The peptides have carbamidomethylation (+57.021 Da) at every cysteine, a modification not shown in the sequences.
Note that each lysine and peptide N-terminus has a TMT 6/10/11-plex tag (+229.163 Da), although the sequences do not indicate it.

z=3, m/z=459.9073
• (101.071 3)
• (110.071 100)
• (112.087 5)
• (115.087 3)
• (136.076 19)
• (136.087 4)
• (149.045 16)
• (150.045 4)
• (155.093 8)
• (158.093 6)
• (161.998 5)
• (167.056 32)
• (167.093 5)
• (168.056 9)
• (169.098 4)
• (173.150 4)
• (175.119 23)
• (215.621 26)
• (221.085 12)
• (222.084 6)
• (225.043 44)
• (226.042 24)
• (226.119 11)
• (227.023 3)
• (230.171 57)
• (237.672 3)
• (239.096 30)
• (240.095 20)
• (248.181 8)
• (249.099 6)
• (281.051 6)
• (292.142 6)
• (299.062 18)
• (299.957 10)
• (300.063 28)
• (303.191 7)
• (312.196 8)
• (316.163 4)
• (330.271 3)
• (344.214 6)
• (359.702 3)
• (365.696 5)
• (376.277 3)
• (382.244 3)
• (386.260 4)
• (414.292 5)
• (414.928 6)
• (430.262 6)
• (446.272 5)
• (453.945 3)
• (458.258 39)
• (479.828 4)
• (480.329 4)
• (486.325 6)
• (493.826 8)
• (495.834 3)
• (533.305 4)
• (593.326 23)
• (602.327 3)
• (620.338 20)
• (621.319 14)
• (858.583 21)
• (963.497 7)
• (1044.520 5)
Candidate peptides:
1. GGNYHSSLGTR - firm, 99%
Modifications: only the fixed ones | Elemental formula: C55[13C]4H93N18[15N]O19 | Matched intensity: 42% | Bond coverage: 7 of 10 | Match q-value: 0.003 | From protein: Sushi repeat-containing protein SRPX2 (SRPX2, O60687) | Location: 76-86 | Protein's organism: Homo sapiens | Neutral mass: 1376.700 Da | Residues whose order the peaks leave open: G1-G2, L8-T10
Identified fragments: 110.071 H immonium; 230.171 cleaved tag; 458.258 b3; 593.326 a4; 175.119 y1; 620.338 y6; 136.076 Y immonium; 621.319 b4; 430.262 a3; 158.093 y1-NH3; 344.214 b2; 446.272 y4; 112.087 R-NH3 immonium; 533.305 y5; 316.163 y3-NH3; 602.327 y6-H2O

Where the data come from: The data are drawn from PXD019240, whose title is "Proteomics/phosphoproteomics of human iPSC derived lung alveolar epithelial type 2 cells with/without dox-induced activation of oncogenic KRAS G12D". The specimen is from Homo sapiens. Recorded for this sample: strain: iPSC line with NKX2-1 GFP and SFTPC tdTomato reporters; material: iPSC-derived alveolar epithelial type 2 cells; genotype: doxycycline-inducible KRAS G12D in AAVS1; extract: whole proteome; tmt mix: doxycycline vs vehicle. Protease for the digest: trypsin. What were the spectra measured on? Q Exactive HF-X. Where isotope peaks gave a fragment's charge, it was converted to its singly charged m/z.